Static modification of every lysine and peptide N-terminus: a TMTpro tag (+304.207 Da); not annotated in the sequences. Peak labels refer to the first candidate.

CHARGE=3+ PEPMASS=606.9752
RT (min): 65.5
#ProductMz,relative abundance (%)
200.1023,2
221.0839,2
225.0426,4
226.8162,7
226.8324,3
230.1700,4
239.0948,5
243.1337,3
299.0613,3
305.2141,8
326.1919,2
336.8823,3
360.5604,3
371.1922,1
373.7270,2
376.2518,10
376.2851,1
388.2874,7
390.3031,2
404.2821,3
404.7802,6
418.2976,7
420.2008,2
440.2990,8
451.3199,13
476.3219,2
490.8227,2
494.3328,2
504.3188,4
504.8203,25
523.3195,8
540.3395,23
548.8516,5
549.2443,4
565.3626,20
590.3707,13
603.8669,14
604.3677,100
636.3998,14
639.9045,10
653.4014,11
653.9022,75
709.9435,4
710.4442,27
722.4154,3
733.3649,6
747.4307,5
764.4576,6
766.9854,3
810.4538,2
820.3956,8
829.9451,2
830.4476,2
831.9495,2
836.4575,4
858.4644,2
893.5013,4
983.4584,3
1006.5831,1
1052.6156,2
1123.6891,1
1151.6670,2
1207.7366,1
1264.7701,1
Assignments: 376.2518 -> b1; 305.2141 -> intact tag; 523.3195 -> b2; 820.3956 -> y7; 733.3649 -> y6; 836.4575 -> b5; 549.2443 -> y4; 722.4154 -> b4; 983.4584 -> y8; 420.2008 -> y3
Likeliest peptide: AFQANYSALEMNR
Match probability: 0.60
Other possibilities: AFQANYSAIEMNR, probability 0.30
Another precursor seems to contribute: AKAEAQVIIEQANK/4 at m/z 607.12, with 451.3199 -> y1; 565.3626 -> y2; 636.3998 -> y3; 764.4576 -> y4; 893.5013 -> y5; 1006.5831 -> y6

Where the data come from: Organism(s): Bdellovibrio bacteriovorus HD100. Sample conditions: strain: HD100 and K-12 MG1655; material: cell pellet; genotype: wild type; medium: Ca/HEPES buffer. The digest was prepared with trypsin. Recorded on Orbitrap Fusion Lumos.